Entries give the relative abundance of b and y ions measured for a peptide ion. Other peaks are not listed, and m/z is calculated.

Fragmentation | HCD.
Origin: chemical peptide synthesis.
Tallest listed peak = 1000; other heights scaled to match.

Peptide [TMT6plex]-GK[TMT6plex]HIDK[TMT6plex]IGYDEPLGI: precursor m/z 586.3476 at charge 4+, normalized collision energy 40
[
• (132.102 140) (y1)
• (189.123 180) (y2)
• (322.728 20) (b2^2)
• (337.211 40) (b5^3)
• (391.258 100) (b3^2)
• (399.260 30) (y4)
• (447.800 30) (b4^2)
• (456.297 80) (b6^3)
• (493.992 60) (b7^3)
• (505.313 150) (b5^2)
• (512.999 120) (b8^3)
• (567.354 90) (b9^3)
• (605.696 1000) (b10^3)
• (648.710 390) (b11^3)
• (681.061 130) (b12^3)
• (683.942 20) (b6^2)
• (781.508 20) (b3)
• (850.527 10) (b9^2)
• (908.040 50) (b10^2)
• (972.562 30) (b11^2)
• (1009.620 10) (b5)
]

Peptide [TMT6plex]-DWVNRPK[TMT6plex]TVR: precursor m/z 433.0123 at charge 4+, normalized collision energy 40
[
• (175.119 786) (y1)
• (274.187 60) (y2)
• (277.187 24) (y5^3)
• (329.220 36) (y6^3)
• (345.197 1000) (b1)
• (366.750 107) (y4^2)
• (375.235 107) (y3)
• (400.258 48) (y8^3)
• (415.276 988) (y5^2)
• (450.748 107) (b5^2)
• (452.271 36) (b7^3)
• (462.284 464) (y9^3)
• (485.954 95) (b8^3)
• (518.977 167) (b9^3)
• (531.276 750) (b2)
• (550.349 48) (y7^2)
• (599.883 48) (y8^2)
• (630.345 190) (b3)
• (692.922 36) (y9^2)
• (744.388 60) (b4)
• (829.546 24) (y5)
]

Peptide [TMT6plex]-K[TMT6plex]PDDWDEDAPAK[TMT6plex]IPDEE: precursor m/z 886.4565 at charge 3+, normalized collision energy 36
[
• (148.060 20) (y1)
• (277.103 30) (y2)
• (294.218 110) (b1^2)
• (392.130 30) (y3)
• (400.258 510) (b3^2)
• (457.771 950) (b4^2)
• (489.183 260) (y4)
• (550.811 60) (b5^2)
• (564.311 100) (y8^2)
• (587.428 270) (b1)
• (599.829 10) (y9^2)
• (602.267 50) (y5)
• (608.324 570) (b6^2)
• (672.845 170) (b7^2)
• (721.864 30) (y11^2)
• (730.359 1000) (b8^2)
• (765.877 260) (b9^2)
• (799.508 40) (b3)
• (814.404 30) (b10^2)
• (849.922 40) (b11^2)
• (914.535 90) (b4)
• (959.525 60) (y6)
• (1028.551 90) (b12^2)
• (1030.562 40) (y7)
• (1085.093 60) (b13^2)
• (1127.615 170) (y8)
• (1198.652 60) (y9)
• (1215.641 40) (b6)
• (1313.679 20) (y10)
• (1344.684 10) (b7)
• (1459.711 50) (b8)
• (1530.748 20) (b9)
]

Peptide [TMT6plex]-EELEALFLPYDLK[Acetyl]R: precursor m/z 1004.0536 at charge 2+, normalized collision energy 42
[
• (175.119 870) (y1)
• (345.224 110) (y2)
• (359.213 590) (b1)
• (458.309 930) (y3)
• (488.255 1000) (b2)
• (573.336 220) (y4)
• (601.339 350) (b3)
• (730.382 710) (b4)
• (801.419 760) (b5)
• (833.452 270) (y6)
• (914.503 440) (b6)
• (946.536 70) (y7)
• (1061.572 160) (b7)
• (1093.604 70) (y8)
• (1206.688 30) (y9)
• (1277.725 40) (y10)
]

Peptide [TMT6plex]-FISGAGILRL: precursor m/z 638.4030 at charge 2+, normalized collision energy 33
[
• (132.102 30) (y1)
• (288.203 80) (y2)
• (377.239 870) (b1)
• (401.287 70) (y3)
• (490.323 400) (b2)
• (514.371 20) (y4)
• (571.393 60) (y5)
• (572.856 1000) (b9^2)
• (577.355 170) (b3)
• (634.376 80) (b4)
• (699.451 160) (y7)
• (705.413 140) (b5)
• (762.435 520) (b6)
• (786.483 480) (y8)
• (875.519 470) (b7)
• (899.567 380) (y9)
• (988.603 150) (b8)
]

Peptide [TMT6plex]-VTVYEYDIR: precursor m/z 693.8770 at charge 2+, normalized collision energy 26
[
• (175.119 80) (y1)
• (288.203 1000) (y2)
• (329.239 80) (b1)
• (430.286 30) (b2)
• (529.355 50) (b3)
• (566.293 40) (y4)
• (692.418 40) (b4)
• (821.461 100) (b5)
• (858.399 30) (y6)
• (957.468 20) (y7)
• (984.524 20) (b6)
• (1058.515 80) (y8)
• (1099.551 780) (b7)
• (1212.635 30) (b8)
]

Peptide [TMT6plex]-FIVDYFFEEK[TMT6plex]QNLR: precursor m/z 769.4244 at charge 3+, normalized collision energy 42
[
• (175.119 630) (y1)
• (288.203 80) (y2)
• (377.239 990) (b1)
• (402.246 110) (y3)
• (444.285 150) (y5^2)
• (490.323 570) (b2)
• (508.806 140) (y6^2)
• (530.305 90) (y4)
• (573.327 30) (y7^2)
• (589.391 220) (b3)
• (646.862 60) (y8^2)
• (704.418 1000) (b4)
• (720.396 40) (y9^2)
• (801.927 200) (y10^2)
• (859.441 80) (y11^2)
• (867.481 290) (b5)
• (887.562 70) (y5)
• (888.984 30) (b10^2)
• (908.975 50) (y12^2)
• (953.014 20) (b11^2)
• (965.517 40) (y13^2)
• (1010.035 20) (b12^2)
• (1014.550 130) (b6)
• (1016.605 70) (y6)
• (1066.577 20) (b13^2)
• (1145.648 50) (y7)
• (1161.618 30) (b7)
• (1290.661 20) (b8)
• (1292.716 60) (y8)
• (1419.703 20) (b9)
• (1439.784 40) (y9)
• (1602.848 20) (y10)
• (1717.875 10) (y11)
]